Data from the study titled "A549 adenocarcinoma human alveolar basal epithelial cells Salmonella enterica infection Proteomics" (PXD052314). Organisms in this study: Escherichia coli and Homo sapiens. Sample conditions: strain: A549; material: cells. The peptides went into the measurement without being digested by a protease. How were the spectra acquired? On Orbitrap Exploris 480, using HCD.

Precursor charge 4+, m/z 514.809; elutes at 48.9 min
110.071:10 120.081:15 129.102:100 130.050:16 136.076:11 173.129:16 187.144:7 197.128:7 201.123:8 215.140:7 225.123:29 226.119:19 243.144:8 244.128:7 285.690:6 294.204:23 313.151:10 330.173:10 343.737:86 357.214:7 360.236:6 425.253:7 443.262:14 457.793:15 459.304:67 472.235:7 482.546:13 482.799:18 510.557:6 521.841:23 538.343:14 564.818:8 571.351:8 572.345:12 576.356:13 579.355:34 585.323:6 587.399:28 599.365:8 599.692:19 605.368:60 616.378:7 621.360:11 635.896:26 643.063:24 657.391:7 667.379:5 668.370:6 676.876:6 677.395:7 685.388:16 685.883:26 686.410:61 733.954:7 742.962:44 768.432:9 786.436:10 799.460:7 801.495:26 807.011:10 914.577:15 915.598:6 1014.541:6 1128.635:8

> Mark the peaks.
* 459.304 = y4
* 587.399 = y5
* 294.204 = y5++
* 343.737 = y6++
* 801.495 = y7
* 914.577 = y8
* 457.793 = y8++
* 521.841 = y9++
* 579.355 = y10++
* 635.896 = y11++
* 742.962 = y13++
* 807.011 = y14++
* 538.343 = y14+++
* 576.356 = y15+++
* 605.368 = y16+++
* 643.063 = y17+++
* 482.546 = y17++++
* 130.050 = b1
* 685.388 = b6
* 786.436 = b7
* 1014.541 = b9
* 685.883 = b12++
* 799.460 = b14++
* 285.690 = y5-NH3++
* 733.954 = y13-H2O++
* 225.123 = b2-H2O
* 667.379 = b6-H2O
* 768.432 = b7-H2O
* 676.876 = b12-H2O++
* 215.140 = a2
* 657.391 = a6
* 510.557 = prec-NH3++++
* 173.129 = internal LS-CO
* 201.123 = internal LS
* 243.144 = internal NK
* 244.128 = internal DK
* 357.214 = internal LDK
* 443.262 = internal LSNK
* 482.799 = y17++++ isotope

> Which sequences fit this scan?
{"[+42.0106]-SLSNKLTLDKLDVKGKRV": "99%"}